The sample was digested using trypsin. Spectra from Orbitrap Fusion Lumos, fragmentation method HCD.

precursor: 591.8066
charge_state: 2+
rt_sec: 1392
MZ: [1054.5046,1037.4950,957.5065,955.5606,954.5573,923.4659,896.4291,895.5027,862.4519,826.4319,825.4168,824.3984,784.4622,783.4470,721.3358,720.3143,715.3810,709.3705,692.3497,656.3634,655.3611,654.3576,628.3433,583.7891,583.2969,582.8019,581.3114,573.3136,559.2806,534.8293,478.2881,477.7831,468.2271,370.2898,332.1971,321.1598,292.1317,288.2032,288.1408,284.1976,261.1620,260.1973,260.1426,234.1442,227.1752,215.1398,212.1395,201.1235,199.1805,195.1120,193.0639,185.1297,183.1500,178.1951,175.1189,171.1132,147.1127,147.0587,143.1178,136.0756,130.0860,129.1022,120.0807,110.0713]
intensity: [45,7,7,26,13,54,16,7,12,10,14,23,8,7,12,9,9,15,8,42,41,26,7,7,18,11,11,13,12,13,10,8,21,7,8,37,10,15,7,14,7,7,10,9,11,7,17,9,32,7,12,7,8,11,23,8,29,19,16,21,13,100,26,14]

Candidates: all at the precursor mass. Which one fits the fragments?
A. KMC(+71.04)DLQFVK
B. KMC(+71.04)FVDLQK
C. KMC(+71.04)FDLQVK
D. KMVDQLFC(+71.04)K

D
Matched b and y ions: 5 for A, 4 for B, 4 for C and 11 for D.

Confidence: 0.90
Fragment ions:
120.0807  immonium F
129.1022  y1-H2O
130.0860  y1-NH3
147.1127  y1
260.1426  b2
321.1598  y2
468.2271  y3
581.3114  y4
582.8019  parent-H2O^2+
583.2969  parent-NH3^2+
692.3497  y5-NH3
709.3705  y5
715.3810  b6
824.3984  y6
862.4519  b7
923.4659  y7
1054.5046  y8